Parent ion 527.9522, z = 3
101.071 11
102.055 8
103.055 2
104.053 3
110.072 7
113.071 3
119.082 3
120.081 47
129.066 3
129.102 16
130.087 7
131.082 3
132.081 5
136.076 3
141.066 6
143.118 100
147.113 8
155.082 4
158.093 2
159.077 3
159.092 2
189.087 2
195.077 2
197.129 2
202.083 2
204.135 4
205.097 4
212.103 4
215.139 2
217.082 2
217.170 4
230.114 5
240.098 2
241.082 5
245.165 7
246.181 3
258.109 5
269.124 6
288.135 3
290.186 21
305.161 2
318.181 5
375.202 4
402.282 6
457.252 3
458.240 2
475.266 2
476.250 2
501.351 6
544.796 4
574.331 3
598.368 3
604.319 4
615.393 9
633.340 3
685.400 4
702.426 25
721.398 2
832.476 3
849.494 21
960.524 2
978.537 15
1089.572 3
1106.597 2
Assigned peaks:
| m/z | ion |
|---|---|
| 143.118 | a1+ |
| 120.081 | immonium F |
| 702.426 | y6+ |
| 290.186 | a2+ |
| 849.494 | y7+ |
| 129.102 | y1-H2O+ |
| 978.537 | y8+ |
| 101.071 | immonium Q |
| 615.393 | y5+ |
| 102.055 | immonium E |
| 147.113 | y1+ |
| 130.087 | y1-NH3+ |
| 402.282 | y3+ |
| 141.066 | GT-H2O internal |
| 501.351 | y4+ |
| 230.114 | TQ internal |
| 258.109 | QE internal |
| 318.181 | b2+ |
| 685.400 | y6-NH3+ |
| 544.796 | y9-H2O++ |
| 205.097 | FG internal |
| 375.202 | b3+ |
| 212.103 | TQ-H2O internal |
| 159.077 | GT internal |
| 598.368 | y5-NH3+ |
| 246.181 | y2+ |
| 1089.572 | y9-NH3+ |
| 457.252 | SNVR internal |
| 131.082 | GT-CO internal |
| 1106.597 | y9+ |
| 960.524 | y8-H2O+ |
| 458.240 | b4-H2O+ |
| 240.098 | QE-H2O internal |
| 476.250 | b4+ |
| 202.083 | SN internal |
Match: [Carbamidomethyl]-IFGTQEFSNVRVK
Est. probability: 75%
Not ruled out: another sequence or form [25%]

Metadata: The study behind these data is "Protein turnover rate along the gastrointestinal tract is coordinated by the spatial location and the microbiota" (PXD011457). Derived from Mus musculus. Recorded for this sample: fraction: SAX fraction pH 11. Protease used: trypsin. For these spectra the fragmentation method was HCD.